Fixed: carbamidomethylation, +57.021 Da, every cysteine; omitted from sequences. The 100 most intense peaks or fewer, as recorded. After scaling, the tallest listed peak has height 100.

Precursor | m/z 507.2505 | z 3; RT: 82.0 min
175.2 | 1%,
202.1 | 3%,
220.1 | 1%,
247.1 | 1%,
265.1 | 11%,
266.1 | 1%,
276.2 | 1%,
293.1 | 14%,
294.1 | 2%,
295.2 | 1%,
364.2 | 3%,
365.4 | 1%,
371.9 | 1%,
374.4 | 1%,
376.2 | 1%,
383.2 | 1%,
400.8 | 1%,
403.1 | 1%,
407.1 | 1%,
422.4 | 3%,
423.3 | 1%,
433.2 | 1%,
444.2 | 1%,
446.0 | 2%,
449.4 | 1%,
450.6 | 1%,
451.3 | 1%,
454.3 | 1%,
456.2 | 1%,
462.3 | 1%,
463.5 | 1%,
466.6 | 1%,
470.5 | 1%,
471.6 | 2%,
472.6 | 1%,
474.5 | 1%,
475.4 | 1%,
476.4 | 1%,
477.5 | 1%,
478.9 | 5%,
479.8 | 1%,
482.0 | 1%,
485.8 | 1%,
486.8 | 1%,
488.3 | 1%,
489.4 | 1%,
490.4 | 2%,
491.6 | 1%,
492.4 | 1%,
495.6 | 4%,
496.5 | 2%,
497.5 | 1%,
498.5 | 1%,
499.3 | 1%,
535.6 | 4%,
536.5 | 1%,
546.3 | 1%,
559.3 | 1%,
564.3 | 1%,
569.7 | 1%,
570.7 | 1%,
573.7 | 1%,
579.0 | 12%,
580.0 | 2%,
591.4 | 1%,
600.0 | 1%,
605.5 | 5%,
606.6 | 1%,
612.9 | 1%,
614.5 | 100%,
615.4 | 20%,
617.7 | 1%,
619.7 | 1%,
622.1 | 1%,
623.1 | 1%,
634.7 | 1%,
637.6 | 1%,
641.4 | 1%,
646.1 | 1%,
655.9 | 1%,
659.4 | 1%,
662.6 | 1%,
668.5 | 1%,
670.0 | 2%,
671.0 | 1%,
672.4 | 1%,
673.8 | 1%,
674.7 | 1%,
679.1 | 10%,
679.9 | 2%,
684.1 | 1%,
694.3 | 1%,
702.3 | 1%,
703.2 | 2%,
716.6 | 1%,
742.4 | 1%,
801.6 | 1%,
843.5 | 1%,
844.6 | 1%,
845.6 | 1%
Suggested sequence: YEASILTHDSS(+27.99)IR
Confidence in the match: 0.60
Alternative assignments: YEASILTHDS(+27.99)SIR, 0.25; other, 0.15
Protein: Fibrinogen gamma chain (FGG, P02679)
Protein positions: 122-134
Measured neutral mass: 1518.730 Da
Interpreted peaks, taking the likeliest candidate: 614.5: y11++; 293.1: b2; 579.0: y10++; 265.1: a2; 679.1: y12++; 478.9: y8++; 535.6: y9++; 422.4: y7++; 202.1: y3++; 364.2: b3; 670.0: y12-H2O++; 365.4: b3 isotope

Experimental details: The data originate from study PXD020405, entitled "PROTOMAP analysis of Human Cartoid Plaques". Material from Homo sapiens was analysed. Enzymatic digestion was performed using trypsin. Fragmentation by CID. Fragment masses are of low resolution, good to about 0.5 m/z.